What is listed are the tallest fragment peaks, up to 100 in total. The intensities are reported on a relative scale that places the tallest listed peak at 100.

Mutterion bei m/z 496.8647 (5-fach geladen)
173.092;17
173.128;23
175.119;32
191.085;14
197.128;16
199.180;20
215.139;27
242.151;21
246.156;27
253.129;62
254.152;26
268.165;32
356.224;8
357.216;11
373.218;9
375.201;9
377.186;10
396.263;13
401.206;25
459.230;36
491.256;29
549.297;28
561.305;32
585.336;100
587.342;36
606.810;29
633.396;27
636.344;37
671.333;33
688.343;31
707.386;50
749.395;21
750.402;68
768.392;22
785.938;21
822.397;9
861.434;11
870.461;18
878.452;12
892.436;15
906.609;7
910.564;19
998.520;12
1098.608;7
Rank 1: LGTFAEYQASWKEQKKPLEAR - 90%
Calculated mass: 2479.2860 Da
Precursor error: +0.5 ppm
Cleavages seen: 6 of 20
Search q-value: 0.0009
Protein: Protein Shroom2 (Shroom2, A2ALU4)
Protein's organism: Mus musculus
Measured neutral mass: 2479.287 Da
Assigned peaks: y1+ = 175.119; y2+ = 246.156; b3-H2O+ = 254.152; y6++ = 357.216; y3+ = 375.201; y5+ = 585.336; y13++ = 785.938

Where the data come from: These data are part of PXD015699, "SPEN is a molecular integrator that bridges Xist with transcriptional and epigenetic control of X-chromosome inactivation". The biological material was derived from Mus musculus. The sample: material: nuclear extract; extract: GFP-trap immunoprecipitate. The protease here was trypsin. Instrument: Q Exactive HF-X; fragmentation: HCD.